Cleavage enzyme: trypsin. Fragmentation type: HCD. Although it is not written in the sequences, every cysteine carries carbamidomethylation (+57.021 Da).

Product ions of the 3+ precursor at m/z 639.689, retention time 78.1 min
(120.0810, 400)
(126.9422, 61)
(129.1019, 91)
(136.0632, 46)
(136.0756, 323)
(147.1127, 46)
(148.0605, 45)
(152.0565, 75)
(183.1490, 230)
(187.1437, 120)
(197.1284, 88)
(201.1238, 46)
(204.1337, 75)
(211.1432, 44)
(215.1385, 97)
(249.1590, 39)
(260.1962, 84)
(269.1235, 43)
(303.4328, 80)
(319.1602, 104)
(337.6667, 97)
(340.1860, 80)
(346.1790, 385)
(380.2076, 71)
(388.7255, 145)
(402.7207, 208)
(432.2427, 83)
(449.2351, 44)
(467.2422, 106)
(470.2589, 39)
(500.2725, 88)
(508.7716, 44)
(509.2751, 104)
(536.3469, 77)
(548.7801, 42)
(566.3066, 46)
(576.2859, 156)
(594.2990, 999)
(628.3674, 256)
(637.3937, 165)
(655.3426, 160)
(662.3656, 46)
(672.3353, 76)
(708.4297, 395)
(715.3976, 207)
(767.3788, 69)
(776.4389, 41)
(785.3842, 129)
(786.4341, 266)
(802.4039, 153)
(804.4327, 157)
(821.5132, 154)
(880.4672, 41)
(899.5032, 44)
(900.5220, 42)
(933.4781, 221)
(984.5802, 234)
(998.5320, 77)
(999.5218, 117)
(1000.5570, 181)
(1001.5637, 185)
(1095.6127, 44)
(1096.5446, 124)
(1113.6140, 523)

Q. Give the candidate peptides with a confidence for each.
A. ERPPNPIEYLATYLLK - 0.99

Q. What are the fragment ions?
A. 147.1127 is y_1, 260.1962 is y_2, 187.1437 is y_3^2, 536.3469 is y_4, 637.3937 is y_5, 708.4297 is y_6, 821.5132 is y_7, 984.5802 is y_8, 1113.6140 is y_9, 594.2990 is b_5, 346.1790 is b_6^2, 804.4327 is b_7, 402.7207 is b_7^2, 933.4781 is b_8, 467.2422 is b_8^2, 1096.5446 is b_9, 548.7801 is b_9^2, 129.1019 is y_1-H2O, 1095.6127 is y_9-H2O, 269.1235 is b_2-NH3, 576.2859 is b_5-H2O, 337.6667 is b_6-NH3^2, 786.4341 is b_7-H2O, 566.3066 is a_5, 776.4389 is a_7, 183.1490 is int. PI-CO, 211.1432 is int. PI, 340.1860 is int. PIE, 136.0756 is Y immonium